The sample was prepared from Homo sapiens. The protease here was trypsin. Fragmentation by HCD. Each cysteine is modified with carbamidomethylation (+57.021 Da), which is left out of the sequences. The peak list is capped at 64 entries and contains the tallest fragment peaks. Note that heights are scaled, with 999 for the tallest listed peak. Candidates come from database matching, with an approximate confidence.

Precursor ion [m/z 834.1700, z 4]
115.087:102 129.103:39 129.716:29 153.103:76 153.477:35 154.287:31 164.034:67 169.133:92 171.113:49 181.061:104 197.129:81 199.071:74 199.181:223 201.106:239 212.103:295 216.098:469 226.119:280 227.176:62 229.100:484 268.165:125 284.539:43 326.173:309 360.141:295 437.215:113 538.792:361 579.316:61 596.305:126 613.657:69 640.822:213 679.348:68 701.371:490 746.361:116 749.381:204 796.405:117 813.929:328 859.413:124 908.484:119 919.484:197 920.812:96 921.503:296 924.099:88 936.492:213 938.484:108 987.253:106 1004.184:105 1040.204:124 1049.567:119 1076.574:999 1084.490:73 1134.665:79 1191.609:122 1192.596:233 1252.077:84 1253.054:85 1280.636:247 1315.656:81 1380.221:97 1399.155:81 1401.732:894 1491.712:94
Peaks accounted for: 199.071 (b2-NH3), 216.098 (b2), 326.173 (internal PID), 360.141 (internal PMM), 437.215 (internal PNPQ), 538.792 (y9^2+), 579.316 (y4), 596.305 (y10^2+), 701.371 (y12^2+), 813.929 (y14^2+), 908.484 (y7), 919.484 (y16^2+), 1076.574 (y9), 1191.609 (y10), 1401.732 (y12)
Top hit: SQPMMPVSRPMGPVPNPQPIDPASLEEFKR isolated at M+1 (prob. 85%)
Chemical formula: C146H234N40O43S3
Matched intensity: 46%
Backbone bonds with an ion: 8 of 29
Organism: Homo sapiens
Measured neutral mass: 3332.651 Da (M+1 peak)